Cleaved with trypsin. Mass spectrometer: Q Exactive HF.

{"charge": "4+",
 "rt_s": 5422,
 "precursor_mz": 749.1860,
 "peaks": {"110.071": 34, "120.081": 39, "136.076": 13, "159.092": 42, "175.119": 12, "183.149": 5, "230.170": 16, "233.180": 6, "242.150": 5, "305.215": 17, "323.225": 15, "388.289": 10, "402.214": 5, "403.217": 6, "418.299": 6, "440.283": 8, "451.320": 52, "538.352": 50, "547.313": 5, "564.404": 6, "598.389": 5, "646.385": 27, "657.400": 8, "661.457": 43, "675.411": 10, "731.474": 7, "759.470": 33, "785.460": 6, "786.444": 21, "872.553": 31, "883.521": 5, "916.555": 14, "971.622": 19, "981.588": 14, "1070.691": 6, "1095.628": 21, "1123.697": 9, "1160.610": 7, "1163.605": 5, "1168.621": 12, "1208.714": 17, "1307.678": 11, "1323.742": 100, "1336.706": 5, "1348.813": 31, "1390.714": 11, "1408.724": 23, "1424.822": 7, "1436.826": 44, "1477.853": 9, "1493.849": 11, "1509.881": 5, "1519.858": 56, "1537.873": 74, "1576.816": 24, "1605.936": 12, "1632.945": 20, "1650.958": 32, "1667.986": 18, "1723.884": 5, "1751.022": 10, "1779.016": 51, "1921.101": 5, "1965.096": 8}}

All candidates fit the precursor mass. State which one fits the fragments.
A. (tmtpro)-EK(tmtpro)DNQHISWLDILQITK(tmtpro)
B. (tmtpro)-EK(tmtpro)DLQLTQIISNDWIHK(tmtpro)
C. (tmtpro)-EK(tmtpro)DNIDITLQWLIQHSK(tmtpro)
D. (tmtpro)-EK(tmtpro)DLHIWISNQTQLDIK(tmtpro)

C
Count of matched b and y ions: 3 for A, 2 for B, 13 for C and 3 for D.

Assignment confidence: 0.99
Annotation: immonium H (110.071), immonium W (159.092), LQ internal (242.150), tag ion (305.215), y1 (451.320), y2 (538.352), y3-H2O (657.400), y3 (675.411), y4-H2O (785.460), y4-NH3 (786.444), y5 (916.555), b3 (981.588), b4 (1095.628), b5 (1208.714), b6 (1323.742), b7 (1436.826), a8 (1509.881), b8-H2O (1519.858), b8 (1537.873), b9-H2O (1632.945), b9 (1650.958), a10 (1751.022), b10 (1779.016), b11 (1965.096)